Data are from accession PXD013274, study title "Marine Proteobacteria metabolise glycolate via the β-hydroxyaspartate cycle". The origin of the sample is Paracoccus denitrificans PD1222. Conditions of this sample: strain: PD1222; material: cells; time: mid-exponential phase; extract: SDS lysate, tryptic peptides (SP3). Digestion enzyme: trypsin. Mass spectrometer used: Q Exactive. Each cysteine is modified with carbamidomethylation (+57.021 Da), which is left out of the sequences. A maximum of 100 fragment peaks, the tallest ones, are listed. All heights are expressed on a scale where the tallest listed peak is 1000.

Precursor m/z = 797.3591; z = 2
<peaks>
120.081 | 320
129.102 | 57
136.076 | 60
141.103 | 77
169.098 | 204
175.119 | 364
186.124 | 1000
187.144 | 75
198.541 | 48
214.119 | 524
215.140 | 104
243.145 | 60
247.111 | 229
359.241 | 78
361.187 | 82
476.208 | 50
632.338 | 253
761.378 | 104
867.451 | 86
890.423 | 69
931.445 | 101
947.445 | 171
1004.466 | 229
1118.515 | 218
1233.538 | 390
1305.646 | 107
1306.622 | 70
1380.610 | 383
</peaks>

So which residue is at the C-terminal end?
Arginine (R).

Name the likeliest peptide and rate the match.
  NVFDNGGEEGSEALR | 99%

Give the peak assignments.
120.081 = immonium F | 175.119 = y1 | 186.124 = a2 | 214.119 = b2 | 359.241 = y3 | 361.187 = b3 | 476.208 = b4 | 632.338 = y6 | 761.378 = y7 | 890.423 = y8 | 947.445 = y9 | 1004.466 = y10 | 1118.515 = y11 | 1233.538 = y12 | 1380.610 = y13